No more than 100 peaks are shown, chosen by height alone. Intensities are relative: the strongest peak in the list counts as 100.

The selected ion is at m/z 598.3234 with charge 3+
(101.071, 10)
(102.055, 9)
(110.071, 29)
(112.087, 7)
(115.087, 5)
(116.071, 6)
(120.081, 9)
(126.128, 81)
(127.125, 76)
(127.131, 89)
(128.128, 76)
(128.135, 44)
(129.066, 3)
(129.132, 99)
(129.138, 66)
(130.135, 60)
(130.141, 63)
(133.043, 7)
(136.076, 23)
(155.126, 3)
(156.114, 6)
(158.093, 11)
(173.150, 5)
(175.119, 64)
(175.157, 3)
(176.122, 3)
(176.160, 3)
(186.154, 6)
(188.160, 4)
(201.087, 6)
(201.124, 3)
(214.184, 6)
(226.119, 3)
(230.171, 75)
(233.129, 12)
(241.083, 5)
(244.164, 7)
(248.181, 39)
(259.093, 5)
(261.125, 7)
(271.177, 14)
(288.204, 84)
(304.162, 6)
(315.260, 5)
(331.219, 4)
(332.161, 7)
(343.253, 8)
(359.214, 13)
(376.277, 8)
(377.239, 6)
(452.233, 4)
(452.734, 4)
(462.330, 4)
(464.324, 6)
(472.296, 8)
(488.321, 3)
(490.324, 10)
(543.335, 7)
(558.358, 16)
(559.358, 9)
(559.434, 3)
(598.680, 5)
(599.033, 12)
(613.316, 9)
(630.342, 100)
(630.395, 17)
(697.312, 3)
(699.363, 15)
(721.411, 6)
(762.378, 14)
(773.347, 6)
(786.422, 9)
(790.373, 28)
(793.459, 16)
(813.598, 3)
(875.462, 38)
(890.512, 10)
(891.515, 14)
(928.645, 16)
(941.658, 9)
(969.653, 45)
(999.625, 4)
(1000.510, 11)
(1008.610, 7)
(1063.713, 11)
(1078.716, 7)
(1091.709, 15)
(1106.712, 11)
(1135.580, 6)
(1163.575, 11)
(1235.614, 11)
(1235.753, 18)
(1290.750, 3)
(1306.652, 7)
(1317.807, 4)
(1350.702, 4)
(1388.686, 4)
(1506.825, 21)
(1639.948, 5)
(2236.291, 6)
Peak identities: 102.055 Imm-E; 112.087 Imm-R-NH3; 126.128 reporter; 127.125 reporter; 127.131 reporter; 128.128 reporter; 128.135 reporter; 129.132 reporter; 129.138 reporter; 130.135 reporter; 130.141 reporter; 133.043 Imm-C(cam); 136.076 Imm-Y; 158.093 y1-NH3; 175.119 y1; 176.122 y1 isotope; 230.171 cleaved tag; 271.177 y2-NH3; 288.204 y2; 332.161 internal-PYA; 452.233 b5 2+; 452.734 b5 2+ isotope; 488.321 y4; 613.316 b3-NH3; 630.342 b3; 630.395 y6; 762.378 a4; 773.347 b4-NH3; 790.373 b4; 793.459 y7; 890.512 y8; 1000.510 b6; 1135.580 a7; 1163.575 b7; 1388.686 b10-H2O
Sequence: [+229.1629]-REDC[+57.0215]LPYAATVLR
Assignment confidence: very strong, 99%
Mods: a TMT 6/10/11-plex tag on the N-terminus and carbamidomethylation on C4; Error: -1.2 ppm; Bond coverage: 8 of 12; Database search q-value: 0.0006; Protein: Tubulin-specific chaperone D (TBCD, Q9BTW9); Taxon: Homo sapiens; Stretches of unproven order: R1-D3, T10-V11

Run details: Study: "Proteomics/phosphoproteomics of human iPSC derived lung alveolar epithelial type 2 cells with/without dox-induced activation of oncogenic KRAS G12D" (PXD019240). Sample: Homo sapiens. Experimental condition: strain: iPSC line with NKX2-1 GFP and SFTPC tdTomato reporters; material: iPSC-derived alveolar epithelial type 2 cells; genotype: doxycycline-inducible KRAS G12D in AAVS1; extract: whole proteome; tmt mix: doxycycline vs vehicle. Proteins were subjected to digestion with trypsin. Mass spectrometer: Q Exactive HF-X. Fragment peaks have been charge-reduced to 1+ wherever their charge could be determined.